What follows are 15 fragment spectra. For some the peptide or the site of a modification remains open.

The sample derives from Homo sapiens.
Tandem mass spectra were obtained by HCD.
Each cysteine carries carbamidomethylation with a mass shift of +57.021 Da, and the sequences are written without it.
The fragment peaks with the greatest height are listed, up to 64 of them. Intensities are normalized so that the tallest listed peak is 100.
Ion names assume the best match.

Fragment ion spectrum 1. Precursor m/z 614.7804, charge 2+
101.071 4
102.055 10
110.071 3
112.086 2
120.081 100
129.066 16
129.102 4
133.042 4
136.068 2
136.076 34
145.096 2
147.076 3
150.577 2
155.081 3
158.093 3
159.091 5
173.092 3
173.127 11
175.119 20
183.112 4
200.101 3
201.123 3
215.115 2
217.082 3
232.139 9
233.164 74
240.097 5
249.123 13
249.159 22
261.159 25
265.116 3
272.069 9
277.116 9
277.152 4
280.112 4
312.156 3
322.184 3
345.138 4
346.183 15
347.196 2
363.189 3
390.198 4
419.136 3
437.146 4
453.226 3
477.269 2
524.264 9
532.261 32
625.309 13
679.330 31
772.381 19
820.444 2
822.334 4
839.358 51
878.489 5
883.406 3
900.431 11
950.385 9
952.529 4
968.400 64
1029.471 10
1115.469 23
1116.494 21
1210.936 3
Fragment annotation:
175.119 → y1
232.139 → y2
346.183 → y3
532.261 → y4
679.330 → y5
839.358 → y6
968.400 → y7
1115.469 → y8
261.159 → b2
390.198 → b3
158.093 → y1-NH3
215.115 → y2-NH3
822.334 → y6-NH3
950.385 → y7-H2O
233.164 → a2
249.123 → internal FE-CO
277.116 → internal FE
419.136 → internal FEC-H2O
437.146 → internal FEC
102.055 → imm E
112.086 → imm R-NH3
120.081 → imm F
133.042 → imm C(cam)
159.091 → imm W
Putative peptide: IFECFWNGR (99%)
Molecular formula: C57H77N15O14S; Explained intensity: 66%; Cleavages seen: 8 of 8; Protein: Structural maintenance of chromosomes flexible hinge domain-containing protein 1 (SMCHD1, A6NHR9); Position in protein: 471-479; Taxon: Homo sapiens

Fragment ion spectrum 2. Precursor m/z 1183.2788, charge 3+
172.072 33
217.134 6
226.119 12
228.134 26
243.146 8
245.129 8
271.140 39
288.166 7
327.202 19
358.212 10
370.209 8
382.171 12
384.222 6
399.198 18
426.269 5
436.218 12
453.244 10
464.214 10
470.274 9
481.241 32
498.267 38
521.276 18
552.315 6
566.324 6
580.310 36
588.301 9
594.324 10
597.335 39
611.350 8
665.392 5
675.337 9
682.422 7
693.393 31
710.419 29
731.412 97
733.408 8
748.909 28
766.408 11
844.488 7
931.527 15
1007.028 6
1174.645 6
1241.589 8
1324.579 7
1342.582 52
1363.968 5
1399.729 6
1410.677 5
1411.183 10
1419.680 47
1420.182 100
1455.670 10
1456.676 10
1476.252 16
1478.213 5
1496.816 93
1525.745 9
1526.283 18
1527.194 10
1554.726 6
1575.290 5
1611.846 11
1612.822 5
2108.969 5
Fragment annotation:
1496.816 → y13
748.909 → y13 2+
1611.846 → y14
1419.680 → y25 2+
1476.252 → y26 2+
1575.290 → y28 2+
172.072 → b2
271.140 → b3
399.198 → b4
498.267 → b5
597.335 → b6
710.419 → b7
1410.677 → y25-H2O 2+
1411.183 → y25-NH3 2+
382.171 → b4-NH3
481.241 → b5-NH3
580.310 → b6-NH3
693.393 → b7-NH3
243.146 → a3
470.274 → a5
682.422 → a7
217.134 → internal PF-CO
228.134 → internal VQ
245.129 → internal PF
327.202 → internal VQV
358.212 → internal IPF
426.269 → internal VQVV
588.301 → internal PFLTE
675.337 → internal PFLTES
1420.182 → y25 2+ M+1
Putative peptide: GNVQVVIPFLTESYSSSQDPPEKSIPICTLKN (90%)
Molecular formula: C157H251N39O52S; Explained intensity: 64%; Cleavages seen: 8 of 31; Protein: Ubiquitin-like modifier-activating enzyme 1 (UBA1, P22314); Position in protein: 605-636; Taxon: Homo sapiens

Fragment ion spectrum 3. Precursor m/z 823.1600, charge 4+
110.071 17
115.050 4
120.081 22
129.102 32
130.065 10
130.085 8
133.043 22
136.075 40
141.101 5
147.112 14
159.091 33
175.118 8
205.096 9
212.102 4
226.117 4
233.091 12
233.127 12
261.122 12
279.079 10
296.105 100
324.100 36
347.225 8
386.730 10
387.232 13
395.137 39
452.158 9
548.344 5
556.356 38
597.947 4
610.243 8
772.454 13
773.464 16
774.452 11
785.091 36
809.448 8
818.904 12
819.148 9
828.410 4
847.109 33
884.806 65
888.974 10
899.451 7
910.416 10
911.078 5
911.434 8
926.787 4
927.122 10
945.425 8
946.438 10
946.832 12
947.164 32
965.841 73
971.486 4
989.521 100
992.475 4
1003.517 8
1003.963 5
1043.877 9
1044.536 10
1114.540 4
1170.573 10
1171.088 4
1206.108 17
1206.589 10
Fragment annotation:
175.118 → y1
556.356 → y5
888.974 → y17 2+
785.091 → y22 3+
847.109 → y24 3+
884.806 → y25 3+
946.832 → y26 3+
965.841 → y27 3+
989.521 → y28 3+
1043.877 → y29 3+
324.100 → b2
395.137 → b3
452.158 → b4
133.043 → a1
296.105 → a2
818.904 → p-NH3 4+
115.050 → internal GG
233.127 → internal YP-CO
261.122 → internal YP
136.075 → imm Y
159.091 → imm W
819.148 → p-NH3 4+ M+1
947.164 → y26 3+ M+1
Putative peptide: CYAGWLADGSLRYPIVTPRPACGGDKPGVR (90%)
Molecular formula: C145H225N43O41S2; Explained intensity: 66%; Cleavages seen: 10 of 29; Protein: Aggrecan core protein (ACAN, P16112); Position in protein: 622-651; Taxon: Homo sapiens

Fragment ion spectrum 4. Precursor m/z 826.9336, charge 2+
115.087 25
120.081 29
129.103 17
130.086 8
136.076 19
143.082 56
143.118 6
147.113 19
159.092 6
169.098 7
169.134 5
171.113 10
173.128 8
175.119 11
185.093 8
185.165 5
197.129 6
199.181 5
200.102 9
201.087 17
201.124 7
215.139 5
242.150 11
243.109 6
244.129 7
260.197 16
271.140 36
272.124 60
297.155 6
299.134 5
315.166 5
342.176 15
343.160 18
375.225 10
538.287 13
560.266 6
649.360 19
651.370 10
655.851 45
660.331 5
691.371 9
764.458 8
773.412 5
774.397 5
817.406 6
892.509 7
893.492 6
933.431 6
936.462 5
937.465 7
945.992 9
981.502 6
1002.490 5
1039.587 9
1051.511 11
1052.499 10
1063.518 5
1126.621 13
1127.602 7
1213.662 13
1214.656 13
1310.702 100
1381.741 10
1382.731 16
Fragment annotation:
147.113 → y1
260.197 → y2
375.225 → y3
538.287 → y4
651.370 → y5
764.458 → y6
892.509 → y7
1039.587 → y8
1126.621 → y9
1213.662 → y10
1310.702 → y11
655.851 → y11 2+
1381.741 → y12
691.371 → y12 2+
143.082 → b2
272.124 → b3
343.160 → b4
1002.490 → b10
129.103 → y1-H2O
130.086 → y1-NH3
115.087 → a2
244.129 → a3
315.166 → a4
169.098 → internal AP
185.093 → internal PS
201.087 → internal AQ(deam)
242.150 → internal QL
660.331 → internal PSSFQL
120.081 → imm F
136.076 → imm Y
1214.656 → y10 M+1
Putative peptide: AAQ(deam)APSSFQLLYDLK (98%)
Molecular formula: C76H117N17O24; Explained intensity: 68%; Cleavages seen: 13 of 14; Protein: C-1-tetrahydrofolate synthase, cytoplasmic (MTHFD1, P11586); Position in protein: 805-819; Taxon: Homo sapiens

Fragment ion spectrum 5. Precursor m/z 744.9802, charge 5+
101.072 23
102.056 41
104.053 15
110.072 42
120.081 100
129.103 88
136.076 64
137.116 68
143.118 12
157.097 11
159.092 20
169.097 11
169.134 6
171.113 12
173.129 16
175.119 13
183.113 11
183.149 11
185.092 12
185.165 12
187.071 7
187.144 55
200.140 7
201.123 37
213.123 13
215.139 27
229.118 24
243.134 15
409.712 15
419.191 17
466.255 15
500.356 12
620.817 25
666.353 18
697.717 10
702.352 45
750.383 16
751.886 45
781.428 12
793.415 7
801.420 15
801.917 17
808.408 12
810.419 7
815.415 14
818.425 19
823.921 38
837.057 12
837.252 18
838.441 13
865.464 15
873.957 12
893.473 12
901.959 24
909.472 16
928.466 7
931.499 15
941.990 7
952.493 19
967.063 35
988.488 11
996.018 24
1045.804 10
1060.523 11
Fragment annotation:
781.428 → y8
838.441 → y9
750.383 → y15 2+
823.921 → y16 2+
901.959 → y18 2+
952.493 → y19 2+
996.018 → y20 2+
1060.523 → y21 2+
185.092 → b2
157.097 → b3 2+
620.817 → b12 2+
702.352 → b13 2+
751.886 → b14 2+
801.420 → b15 2+
988.488 → b19 2+
129.103 → y1-H2O
200.140 → y2-H2O
201.123 → y2-NH3
815.415 → y16-NH3 2+
187.071 → internal DA
229.118 → internal VE
101.072 → imm Q
102.056 → imm E
104.053 → imm M
110.072 → imm H
120.081 → imm F
136.076 → imm Y
159.092 → imm W
801.917 → b15 2+ M+1
Putative peptide: PSKIKWGDAGAEYVVESTGVFTTMEKAGAHLQGGAK (90%)
Molecular formula: C165H258N44O52S; Explained intensity: 59%; Cleavages seen: 14 of 35; Protein: Glyceraldehyde-3-phosphate dehydrogenase (GAPDH, P04406); Position in protein: 82-117; Taxon: Homo sapiens

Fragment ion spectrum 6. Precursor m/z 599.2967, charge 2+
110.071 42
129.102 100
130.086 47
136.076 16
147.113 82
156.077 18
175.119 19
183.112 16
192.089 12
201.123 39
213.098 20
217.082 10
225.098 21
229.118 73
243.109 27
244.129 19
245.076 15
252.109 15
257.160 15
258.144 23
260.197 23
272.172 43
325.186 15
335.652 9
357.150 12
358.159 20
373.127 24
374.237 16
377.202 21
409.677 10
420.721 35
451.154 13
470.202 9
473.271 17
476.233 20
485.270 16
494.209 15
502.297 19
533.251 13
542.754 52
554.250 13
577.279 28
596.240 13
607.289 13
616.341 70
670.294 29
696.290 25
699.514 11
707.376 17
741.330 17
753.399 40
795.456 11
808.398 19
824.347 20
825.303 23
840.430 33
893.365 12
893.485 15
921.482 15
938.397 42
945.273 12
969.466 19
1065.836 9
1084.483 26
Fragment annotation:
147.113 → y1
260.197 → y2
374.237 → y3
502.297 → y4
616.341 → y5
753.399 → y6
377.202 → y6 2+
840.430 → y7
420.721 → y7 2+
969.466 → y8
542.754 → y9 2+
229.118 → b2
358.159 → b3
696.290 → b6
824.347 → b7
938.397 → b8
129.102 → y1-H2O
130.086 → y1-NH3
485.270 → y4-NH3
476.233 → y8-H2O 2+
201.123 → a2
217.082 → internal ES
225.098 → internal SH
243.109 → internal NQ
245.076 → internal DE
252.109 → internal HN
357.150 → internal NQN
494.209 → internal HNQN
110.071 → imm H
Putative peptide: LDESHNQNLK (99%)
Molecular formula: C49H80N16O19; Explained intensity: 62%; Cleavages seen: 9 of 9; Protein: Serine/threonine-protein kinase 10 (STK10, O94804); Position in protein: 902-911; Taxon: Homo sapiens

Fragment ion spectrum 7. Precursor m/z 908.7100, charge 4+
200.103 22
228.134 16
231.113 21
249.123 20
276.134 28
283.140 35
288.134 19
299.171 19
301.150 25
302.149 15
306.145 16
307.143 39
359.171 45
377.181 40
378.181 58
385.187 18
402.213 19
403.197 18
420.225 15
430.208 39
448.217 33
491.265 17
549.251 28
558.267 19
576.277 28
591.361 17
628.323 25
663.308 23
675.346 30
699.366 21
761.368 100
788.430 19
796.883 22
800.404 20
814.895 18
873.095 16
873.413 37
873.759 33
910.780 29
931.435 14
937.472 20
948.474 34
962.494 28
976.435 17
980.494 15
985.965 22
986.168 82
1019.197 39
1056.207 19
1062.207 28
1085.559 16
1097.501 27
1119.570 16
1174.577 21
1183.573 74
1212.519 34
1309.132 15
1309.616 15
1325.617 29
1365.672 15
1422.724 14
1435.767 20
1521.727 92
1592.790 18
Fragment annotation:
307.143 → y2
378.181 → y3
491.265 → y4
628.323 → y5
699.366 → y6
800.404 → y7
937.472 → y8
1097.501 → y9
549.251 → y9 2+
1212.519 → y10
1325.617 → y11
663.308 → y11 2+
1521.727 → y13
761.368 → y13 2+
796.883 → y14 2+
985.965 → y18 2+
1183.573 → y22 2+
1309.616 → y24 2+
873.413 → y24 3+
1062.207 → y29 3+
1119.570 → y31 3+
276.134 → b3
377.181 → b4
448.217 → b5
576.277 → b6
675.346 → b7
788.430 → b8
1085.559 → b31 3+
1174.577 → y22-H2O 2+
359.171 → b4-H2O
430.208 → b5-H2O
558.267 → b6-H2O
420.225 → a5
200.103 → internal AQ
228.134 → internal QV
231.113 → internal FT-H2O
249.123 → internal FT
283.140 → internal PGQ
288.134 → internal GFT-H2O
299.171 → internal AQV
301.150 → internal TAQ
306.145 → internal GFT
Putative peptide: AGFTAQVIILN(deam)HPGQISAGYAPVLDCHTAHIACK (75%); AGFTAQVIILNHPGQISAGYAPVLDCHTAHIACK picked at isotope +1 (20%)
Protein: Elongation factor 1-alpha 1 (EEF1A1, P68104); Position in protein: 338-371; Taxon: Homo sapiens

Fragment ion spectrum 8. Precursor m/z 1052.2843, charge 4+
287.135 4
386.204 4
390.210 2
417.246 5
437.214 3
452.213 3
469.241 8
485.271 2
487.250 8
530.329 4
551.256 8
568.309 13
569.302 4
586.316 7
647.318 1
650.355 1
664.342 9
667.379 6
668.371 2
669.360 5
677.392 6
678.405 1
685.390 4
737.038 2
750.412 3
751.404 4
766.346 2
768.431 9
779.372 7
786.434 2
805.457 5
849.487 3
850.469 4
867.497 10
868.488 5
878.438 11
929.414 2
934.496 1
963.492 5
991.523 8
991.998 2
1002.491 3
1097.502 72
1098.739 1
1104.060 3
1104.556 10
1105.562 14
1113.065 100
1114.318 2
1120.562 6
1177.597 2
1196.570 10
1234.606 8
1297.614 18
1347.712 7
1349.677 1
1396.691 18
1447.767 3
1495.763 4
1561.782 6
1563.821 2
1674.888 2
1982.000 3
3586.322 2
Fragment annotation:
390.210 → y3
766.346 → y6
929.414 → y7
1097.502 → y9
1196.570 → y10
1297.614 → y11
1396.691 → y12
1495.763 → y13
1982.000 → y18
991.523 → b9
1563.821 → b14
1113.065 → b20 2+
487.250 → b9-H2O 2+
1104.556 → b10-H2O
1104.060 → b20-H2O 2+
1347.712 → b25-NH3 2+
287.135 → internal TNA
386.204 → internal VTNA
Putative peptide: EVSSM(ox)VLTKMKEIAEAYLGKTVTNAVVTVPAYFNDSQR (70%); EVSSMVLTKM(ox)KEIAEAYLGKTVTNAVVTVPAYFNDSQR (15%)
Protein: Heat shock cognate 71 kDa protein (HSPA8, P11142); Position in protein: 118-155; Taxon: Homo sapiens

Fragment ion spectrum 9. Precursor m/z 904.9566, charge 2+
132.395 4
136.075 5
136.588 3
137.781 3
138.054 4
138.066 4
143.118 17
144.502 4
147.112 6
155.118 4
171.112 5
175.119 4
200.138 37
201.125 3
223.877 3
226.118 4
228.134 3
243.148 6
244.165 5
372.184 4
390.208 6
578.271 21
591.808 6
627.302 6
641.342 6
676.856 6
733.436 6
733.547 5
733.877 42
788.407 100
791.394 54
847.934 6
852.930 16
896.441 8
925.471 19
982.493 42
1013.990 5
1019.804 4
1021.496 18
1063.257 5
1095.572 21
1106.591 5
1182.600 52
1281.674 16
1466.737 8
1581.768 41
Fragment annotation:
175.119 → y1
390.208 → y4
578.271 → y6
788.407 → y8
925.471 → y9
982.493 → y10
1095.572 → y11
1182.600 → y12
591.808 → y12 2+
1281.674 → y13
641.342 → y13 2+
676.856 → y14 2+
1466.737 → y16
733.877 → y16 2+
1581.768 → y17
791.394 → y17 2+
847.934 → y18 2+
228.134 → b2
627.302 → b7
1021.496 → b11
200.138 → a2
896.441 → p-NH3 2+
143.118 → internal AV-CO
171.112 → internal AV
201.125 → internal SL
Putative peptide: NIN(deam)GGAVSLGHPIGMSGAR (99%)
Molecular formula: C75H125N25O25S; Explained intensity: 84%; Cleavages seen: 13 of 18; Protein: Acetyl-CoA acetyltransferase, mitochondrial (ACAT1, P24752); Position in protein: 375-393; Taxon: Homo sapiens

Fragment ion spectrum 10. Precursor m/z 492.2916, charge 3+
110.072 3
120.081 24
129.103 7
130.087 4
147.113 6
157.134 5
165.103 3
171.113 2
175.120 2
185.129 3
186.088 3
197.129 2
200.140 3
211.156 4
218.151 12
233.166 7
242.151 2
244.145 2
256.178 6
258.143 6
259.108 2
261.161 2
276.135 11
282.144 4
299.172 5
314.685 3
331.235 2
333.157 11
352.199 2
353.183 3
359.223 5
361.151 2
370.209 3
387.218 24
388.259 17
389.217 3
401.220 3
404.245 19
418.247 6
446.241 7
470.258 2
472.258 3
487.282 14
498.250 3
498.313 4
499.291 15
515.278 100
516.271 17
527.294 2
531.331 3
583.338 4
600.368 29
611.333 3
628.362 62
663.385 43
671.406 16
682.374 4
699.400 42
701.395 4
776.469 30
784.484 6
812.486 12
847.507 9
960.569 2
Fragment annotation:
147.113 → y1
218.151 → y2
331.235 → y3
388.259 → y4
663.385 → y6
776.469 → y7
847.507 → y8
256.178 → b2
387.218 → b3
515.278 → b4
258.143 → b4 2+
628.362 → b5
314.685 → b5 2+
699.400 → b6
812.486 → b7
129.103 → y1-H2O
130.087 → y1-NH3
200.140 → y2-H2O
499.291 → y5-NH3
498.250 → b4-NH3
611.333 → b5-NH3
682.374 → b6-NH3
359.223 → a3
487.282 → a4
600.368 → a5
671.406 → a6
784.484 → a7
157.134 → internal LA-CO
171.113 → internal GI
185.129 → internal LA
186.088 → internal QG
233.166 → internal LF-CO
242.151 → internal QL
261.161 → internal LF
276.135 → internal FQ
299.172 → internal QGI
333.157 → internal FQG
370.209 → internal QGIA
389.217 → internal LFQ
446.241 → internal LFQG
472.258 → internal VMQL
120.081 → imm F
Putative peptide: RVMQLALFQGIAK (99%)
Molecular formula: C67H115N19O16S; Explained intensity: 86%; Cleavages seen: 10 of 12; Protein: Peptidylprolyl isomerase domain and WD repeat-containing protein 1 (PPWD1, Q96BP3); Position in protein: 399-411; Taxon: Homo sapiens

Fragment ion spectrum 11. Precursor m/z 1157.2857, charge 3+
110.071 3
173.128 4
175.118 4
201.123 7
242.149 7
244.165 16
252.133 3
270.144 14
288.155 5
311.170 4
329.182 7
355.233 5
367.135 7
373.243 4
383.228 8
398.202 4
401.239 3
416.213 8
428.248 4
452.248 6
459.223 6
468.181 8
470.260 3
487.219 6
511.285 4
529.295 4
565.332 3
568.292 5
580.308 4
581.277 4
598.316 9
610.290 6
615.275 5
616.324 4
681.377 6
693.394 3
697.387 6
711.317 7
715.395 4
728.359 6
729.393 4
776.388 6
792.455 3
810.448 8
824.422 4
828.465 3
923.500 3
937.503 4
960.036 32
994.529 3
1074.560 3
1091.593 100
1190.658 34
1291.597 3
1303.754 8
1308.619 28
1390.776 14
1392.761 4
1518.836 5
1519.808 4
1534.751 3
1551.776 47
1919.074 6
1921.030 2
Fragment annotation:
175.118 → y1
568.292 → y5
681.377 → y6
923.500 → y8
994.529 → y9
1091.593 → y10
1190.658 → y11
1303.754 → y12
1390.776 → y13
1518.836 → y14
1919.074 → y18
960.036 → y18 2+
1074.560 → y10-NH3
824.422 → b14-NH3 2+
173.128 → internal LS-CO
201.123 → internal LS
242.149 → internal IQ
270.144 → internal ISS-H2O
288.155 → internal ISS
311.170 → internal SIQ-H2O
329.182 → internal SIQ
401.239 → internal ISSI
416.213 → internal SSIQ
428.248 → internal QSIV
110.071 → imm H
Putative peptide: EFQDAYVLLSEKKISSIQSIVPALEIANAHR (90%)
Molecular formula: C156H253N41O48; Explained intensity: 53%; Cleavages seen: 11 of 30; Protein: 60 kDa heat shock protein, mitochondrial (HSPD1, P10809); Position in protein: 238-268; Taxon: Homo sapiens

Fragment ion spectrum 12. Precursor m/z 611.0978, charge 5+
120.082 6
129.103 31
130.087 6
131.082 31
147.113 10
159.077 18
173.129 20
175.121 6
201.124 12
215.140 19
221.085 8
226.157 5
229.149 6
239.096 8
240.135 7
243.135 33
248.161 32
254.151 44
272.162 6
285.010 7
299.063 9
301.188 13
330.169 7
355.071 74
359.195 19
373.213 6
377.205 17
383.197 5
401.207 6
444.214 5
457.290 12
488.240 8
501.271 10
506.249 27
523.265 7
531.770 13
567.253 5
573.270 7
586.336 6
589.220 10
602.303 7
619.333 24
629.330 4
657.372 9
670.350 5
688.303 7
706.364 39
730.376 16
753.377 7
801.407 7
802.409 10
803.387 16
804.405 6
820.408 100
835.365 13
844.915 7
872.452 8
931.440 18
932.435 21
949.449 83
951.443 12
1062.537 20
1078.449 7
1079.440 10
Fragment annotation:
147.113 → y1
248.161 → y2
377.205 → y3
506.249 → y4
619.333 → y5
706.364 → y6
820.408 → y7
949.449 → y8
1062.537 → y9
531.770 → y9 2+
129.103 → y1-H2O
130.087 → y1-NH3
359.195 → y3-H2O
488.240 → y4-H2O
602.303 → y5-NH3
803.387 → y7-NH3
931.440 → y8-H2O
131.082 → internal AS-CO
159.077 → internal AS
173.129 → internal LS-CO
201.124 → internal LS
215.140 → internal LE-CO
243.135 → internal LE
254.151 → internal ASL-H2O
272.162 → internal ASL
330.169 → internal SLE
401.207 → internal ASLE
Putative peptide: (ac)-MQNLEIELQSQLSM(ox)KASLENSLEETK (75%); (ac)-M(ox)QNLEIELQSQLSMKASLENSLEETK (15%)
Protein: Keratin, type I cytoskeletal 14 (KRT14, P02533); Position in protein: 338-363; Taxon: Homo sapiens

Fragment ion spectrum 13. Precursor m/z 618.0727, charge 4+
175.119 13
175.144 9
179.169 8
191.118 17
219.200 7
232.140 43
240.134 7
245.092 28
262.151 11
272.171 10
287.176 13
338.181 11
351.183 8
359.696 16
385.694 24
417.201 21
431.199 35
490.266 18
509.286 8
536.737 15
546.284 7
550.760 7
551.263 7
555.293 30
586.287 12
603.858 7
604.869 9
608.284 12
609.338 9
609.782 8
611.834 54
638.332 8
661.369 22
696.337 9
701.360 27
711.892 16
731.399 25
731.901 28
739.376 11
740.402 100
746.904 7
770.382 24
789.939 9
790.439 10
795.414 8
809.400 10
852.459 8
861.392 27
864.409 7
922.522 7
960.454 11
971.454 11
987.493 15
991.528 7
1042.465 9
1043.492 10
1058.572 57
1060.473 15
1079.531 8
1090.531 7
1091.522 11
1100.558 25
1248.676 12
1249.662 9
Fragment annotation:
175.119 → y1
232.140 → y2
795.414 → y7
555.293 → y10 2+
611.834 → y11 2+
661.369 → y12 2+
711.892 → y13 2+
740.402 → y14 2+
789.939 → y15 2+
546.284 → y10-H2O 2+
731.399 → y14-H2O 2+
731.901 → y14-H2O 2+ M+1
790.439 → y15 2+ M+1
Putative peptide: KFKDPN(deam)CVGTVLASRPHTLDGR (75%); KFKDPNCVGTVLASRPHTLDGR picked at isotope +1 (15%)
Protein: DAZ-associated protein 1 (DAZAP1, Q96EP5); Position in protein: 57-78; Taxon: Homo sapiens

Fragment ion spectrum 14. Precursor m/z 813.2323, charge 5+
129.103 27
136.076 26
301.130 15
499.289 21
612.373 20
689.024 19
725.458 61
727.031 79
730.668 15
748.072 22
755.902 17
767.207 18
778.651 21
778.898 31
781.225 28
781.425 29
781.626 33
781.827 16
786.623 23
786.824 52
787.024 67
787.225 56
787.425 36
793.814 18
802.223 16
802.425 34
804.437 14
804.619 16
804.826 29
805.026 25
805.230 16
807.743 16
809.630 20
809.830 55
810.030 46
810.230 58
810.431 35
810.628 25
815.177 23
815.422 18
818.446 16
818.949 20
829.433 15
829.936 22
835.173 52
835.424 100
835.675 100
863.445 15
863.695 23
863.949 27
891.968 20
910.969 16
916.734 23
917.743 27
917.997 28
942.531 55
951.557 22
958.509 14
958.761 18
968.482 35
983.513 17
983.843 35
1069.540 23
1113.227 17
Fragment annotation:
755.902 → y13 2+
829.433 → y14 2+
910.969 → y15 2+
968.482 → y16 2+
727.031 → y18 3+
983.513 → y26 3+
1113.227 → y29 3+
499.289 → b5
612.373 → b6
725.458 → b7
951.557 → b9
942.531 → b18 2+
748.072 → b21 3+
802.425 → b22 3+
129.103 → a2
809.630 → p-H2O 5+
809.830 → p-NH3 5+
136.076 → imm Y
810.030 → p-NH3 5+ M+1
810.230 → p-NH3 5+ M+2
810.431 → p-NH3 5+ M+3
829.936 → y14 2+ M+1
983.843 → y26 3+ M+1
Putative peptide: VGDKVLLPEYGGTKVVLDDKDYFLFRDGDILGKYVD (90%)
Molecular formula: C188H289N43O57; Explained intensity: 39%; Cleavages seen: 10 of 35; Protein: 10 kDa heat shock protein, mitochondrial (HSPE1, P61604); Position in protein: 67-102; Taxon: Homo sapiens

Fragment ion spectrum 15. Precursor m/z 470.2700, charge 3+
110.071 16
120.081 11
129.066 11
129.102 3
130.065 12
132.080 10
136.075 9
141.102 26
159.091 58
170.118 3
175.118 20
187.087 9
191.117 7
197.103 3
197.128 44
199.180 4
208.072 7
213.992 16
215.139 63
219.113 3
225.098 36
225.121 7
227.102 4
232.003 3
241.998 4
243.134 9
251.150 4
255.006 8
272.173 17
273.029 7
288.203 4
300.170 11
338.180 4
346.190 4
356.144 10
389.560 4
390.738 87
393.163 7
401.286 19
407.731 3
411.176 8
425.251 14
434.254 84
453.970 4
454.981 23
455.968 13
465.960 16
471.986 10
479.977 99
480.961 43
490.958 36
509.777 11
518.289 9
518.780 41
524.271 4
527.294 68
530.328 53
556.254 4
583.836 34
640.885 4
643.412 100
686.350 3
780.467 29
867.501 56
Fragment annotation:
175.118 → y1
288.203 → y2
401.286 → y3
530.328 → y4
643.412 → y5
780.467 → y6
390.738 → y6 2+
867.501 → y7
434.254 → y7 2+
527.294 → y8 2+
583.836 → y9 2+
389.560 → y9 3+
243.134 → b2
425.251 → y7-H2O 2+
518.289 → y8-H2O 2+
518.780 → y8-NH3 2+
225.121 → b2-H2O
215.139 → a2
197.103 → internal SH-CO
225.098 → internal SH
251.150 → internal HL
272.173 → internal LW-CO
300.170 → internal LW
338.180 → internal SHL
393.163 → internal WSH-H2O
411.176 → internal WSH
110.071 → imm H
159.091 → imm W
Putative peptide: EILWSHLELLR (99%)
Molecular formula: C66H105N17O17; Explained intensity: 64%; Cleavages seen: 9 of 10; Protein: GA-binding protein alpha chain (GABPA, Q06546); Position in protein: 238-248; Taxon: Homo sapiens